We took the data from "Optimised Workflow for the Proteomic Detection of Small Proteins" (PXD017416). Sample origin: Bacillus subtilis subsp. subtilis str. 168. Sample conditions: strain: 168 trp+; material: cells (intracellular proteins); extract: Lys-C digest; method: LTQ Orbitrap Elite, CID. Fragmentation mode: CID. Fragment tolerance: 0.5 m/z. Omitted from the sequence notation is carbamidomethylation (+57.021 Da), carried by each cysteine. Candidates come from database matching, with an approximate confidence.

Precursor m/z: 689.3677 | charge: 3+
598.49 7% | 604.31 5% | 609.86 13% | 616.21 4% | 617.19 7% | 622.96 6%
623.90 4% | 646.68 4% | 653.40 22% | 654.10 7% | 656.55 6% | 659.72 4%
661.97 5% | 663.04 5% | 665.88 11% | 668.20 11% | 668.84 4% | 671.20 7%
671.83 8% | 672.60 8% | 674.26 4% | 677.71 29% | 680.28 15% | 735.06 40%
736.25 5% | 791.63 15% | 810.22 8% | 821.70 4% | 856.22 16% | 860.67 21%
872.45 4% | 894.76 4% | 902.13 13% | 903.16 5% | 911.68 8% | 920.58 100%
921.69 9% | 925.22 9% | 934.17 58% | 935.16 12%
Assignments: 609.86 y10++, 653.40 y11++, 735.06 y12++, 791.63 y13++, 856.22 y14++, 920.58 y15++, 598.49 b5+
Interpretation: LIEQ(deam)LYSPVRFEESINK
Probability correct: 0.95
Runners-up: none
PTMs: deamidation on Q4
Error: +3.9 ppm
Explained intensity: 40%
Bond coverage: 6 of 16
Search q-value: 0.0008
Neutral mass: 2065.081 Da